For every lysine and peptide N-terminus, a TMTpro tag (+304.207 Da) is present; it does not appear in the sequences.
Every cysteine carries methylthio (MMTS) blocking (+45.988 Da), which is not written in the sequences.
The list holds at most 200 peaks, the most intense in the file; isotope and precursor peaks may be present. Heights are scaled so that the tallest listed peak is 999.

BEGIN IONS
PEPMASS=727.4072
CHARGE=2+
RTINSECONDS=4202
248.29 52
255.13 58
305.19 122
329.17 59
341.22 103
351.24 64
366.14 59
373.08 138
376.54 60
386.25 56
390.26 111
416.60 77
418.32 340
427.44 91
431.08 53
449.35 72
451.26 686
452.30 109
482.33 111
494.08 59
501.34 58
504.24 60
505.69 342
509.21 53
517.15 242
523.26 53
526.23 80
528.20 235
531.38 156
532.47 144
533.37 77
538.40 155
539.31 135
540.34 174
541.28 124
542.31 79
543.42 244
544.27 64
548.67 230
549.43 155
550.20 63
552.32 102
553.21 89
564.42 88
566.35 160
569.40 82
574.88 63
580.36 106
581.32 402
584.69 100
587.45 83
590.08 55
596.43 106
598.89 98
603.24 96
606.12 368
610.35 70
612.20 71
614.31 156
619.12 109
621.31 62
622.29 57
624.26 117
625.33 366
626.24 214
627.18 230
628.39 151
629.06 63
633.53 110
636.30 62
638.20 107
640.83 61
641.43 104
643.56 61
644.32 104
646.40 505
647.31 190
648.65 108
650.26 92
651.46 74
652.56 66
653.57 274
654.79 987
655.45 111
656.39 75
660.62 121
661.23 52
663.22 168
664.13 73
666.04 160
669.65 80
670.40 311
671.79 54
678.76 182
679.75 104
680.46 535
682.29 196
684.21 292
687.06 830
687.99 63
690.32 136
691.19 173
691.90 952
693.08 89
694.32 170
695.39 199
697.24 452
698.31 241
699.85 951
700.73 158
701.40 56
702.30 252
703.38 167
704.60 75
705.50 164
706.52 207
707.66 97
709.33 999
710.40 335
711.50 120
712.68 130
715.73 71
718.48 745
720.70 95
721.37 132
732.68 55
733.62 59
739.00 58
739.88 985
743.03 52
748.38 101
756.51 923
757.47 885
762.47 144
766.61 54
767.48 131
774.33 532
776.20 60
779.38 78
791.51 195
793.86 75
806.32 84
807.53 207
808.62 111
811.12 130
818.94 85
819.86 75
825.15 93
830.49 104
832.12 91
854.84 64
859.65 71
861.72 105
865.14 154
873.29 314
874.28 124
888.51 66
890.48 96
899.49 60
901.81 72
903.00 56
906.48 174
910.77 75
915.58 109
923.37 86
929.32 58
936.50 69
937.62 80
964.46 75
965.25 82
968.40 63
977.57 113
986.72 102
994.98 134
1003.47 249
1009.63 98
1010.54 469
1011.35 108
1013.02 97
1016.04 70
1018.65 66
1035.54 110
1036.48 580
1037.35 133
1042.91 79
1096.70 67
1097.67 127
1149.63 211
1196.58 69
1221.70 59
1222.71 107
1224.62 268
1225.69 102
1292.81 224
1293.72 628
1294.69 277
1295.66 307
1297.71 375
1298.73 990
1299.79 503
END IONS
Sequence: LYVSCSK
How sure: high, 98%
Formula: C52[13C]14H110N10[15N]4O17S2 | Error: +2.2 ppm | Intensity explained: 14% | Backbone bonds with an ion: 6 of 6 | Species: Homo sapiens | Precursor neutral mass: 1452.800 Da | Residues whose order the peaks leave open: none
Identified fragments:
ion	m/z
a1	390.26
b1	418.32
y1	451.26
y1 isotope	452.30
y2	538.40
b2	581.32
b3	680.46
precursor-H2O^2+	718.48
b4	767.48
y4	774.33
y5	873.29
y5 isotope	874.28
b6	1003.47
y6	1036.48
y6 isotope	1037.35

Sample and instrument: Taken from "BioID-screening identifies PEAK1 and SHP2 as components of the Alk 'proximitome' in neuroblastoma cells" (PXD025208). Taxon: Homo sapiens. Experimental condition: strain: neuroblastoma cell line expressing inducible ALK-BirA*; material: cells; extract: streptavidin pull-down of biotinylated proteins. Enzymatic digestion was performed using trypsin. Peptides were fragmented with CID and the spectra were recorded on Orbitrap Fusion Lumos. Low-resolution MS/MS; allow 0.5 m/z on fragment masses.